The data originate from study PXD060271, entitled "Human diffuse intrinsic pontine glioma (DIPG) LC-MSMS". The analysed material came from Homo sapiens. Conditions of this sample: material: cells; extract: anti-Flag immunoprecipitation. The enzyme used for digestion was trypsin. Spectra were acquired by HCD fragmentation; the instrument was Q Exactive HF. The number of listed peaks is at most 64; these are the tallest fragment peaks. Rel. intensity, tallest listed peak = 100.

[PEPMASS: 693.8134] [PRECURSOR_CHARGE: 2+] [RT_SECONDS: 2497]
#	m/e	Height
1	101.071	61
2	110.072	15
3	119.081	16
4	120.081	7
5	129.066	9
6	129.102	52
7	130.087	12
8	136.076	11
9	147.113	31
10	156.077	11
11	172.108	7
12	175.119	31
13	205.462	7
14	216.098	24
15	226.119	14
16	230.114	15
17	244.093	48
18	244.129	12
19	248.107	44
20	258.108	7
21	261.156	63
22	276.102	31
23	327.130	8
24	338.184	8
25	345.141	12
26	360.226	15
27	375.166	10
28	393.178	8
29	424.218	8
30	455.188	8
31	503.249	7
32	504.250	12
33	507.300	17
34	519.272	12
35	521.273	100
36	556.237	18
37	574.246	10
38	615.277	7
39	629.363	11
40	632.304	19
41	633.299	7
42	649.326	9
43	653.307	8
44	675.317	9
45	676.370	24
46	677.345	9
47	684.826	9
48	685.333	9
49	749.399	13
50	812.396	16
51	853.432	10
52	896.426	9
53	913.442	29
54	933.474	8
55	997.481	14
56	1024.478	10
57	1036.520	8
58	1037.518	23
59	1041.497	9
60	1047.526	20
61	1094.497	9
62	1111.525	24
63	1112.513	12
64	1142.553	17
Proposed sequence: TC[+71.0371]NTM[+15.9949]NQFVNK (prob. 75%)
Peak annotations:
261.156  y2
101.071  imm. Q
129.102  y1-H2O
248.107  a2
147.113  y1
276.102  b2
1111.525  y9
1047.526  y9-CH4SO
507.300  y4
360.226  y3
997.481  y8
749.399  y6
244.129  y2-NH3
130.087  y1-NH3
896.426  y7
1094.497  y9-NH3
120.081  imm. F